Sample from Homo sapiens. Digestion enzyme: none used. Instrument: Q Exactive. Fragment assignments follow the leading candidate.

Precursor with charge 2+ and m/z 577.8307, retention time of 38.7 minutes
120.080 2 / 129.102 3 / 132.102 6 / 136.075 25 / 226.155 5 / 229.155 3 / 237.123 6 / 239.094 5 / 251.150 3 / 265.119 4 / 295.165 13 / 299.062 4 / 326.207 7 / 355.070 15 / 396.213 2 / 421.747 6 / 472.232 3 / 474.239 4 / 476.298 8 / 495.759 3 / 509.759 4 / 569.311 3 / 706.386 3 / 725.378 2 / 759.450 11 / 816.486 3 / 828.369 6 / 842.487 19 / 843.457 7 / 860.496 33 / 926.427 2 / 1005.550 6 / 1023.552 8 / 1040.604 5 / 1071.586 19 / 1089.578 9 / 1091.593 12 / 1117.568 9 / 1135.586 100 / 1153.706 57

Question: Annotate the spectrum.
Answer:
132.102: y1 +L
295.165: y2 +Y
396.213: y3 +T
226.155: b2 +KP
476.298: b4 +HL
759.450: b7 +PSV
860.496: b8 +T
1023.552: b9 +Y
842.487: b8-H2O
421.747: b8-H2O++
1005.550: b9-H2O
136.075: Imm-Y

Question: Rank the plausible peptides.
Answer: KPHLPSVTYL (confidence 0.99)

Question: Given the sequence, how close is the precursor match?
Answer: Calculation gives m/z 577.8320, hence an error of -2.3 ppm.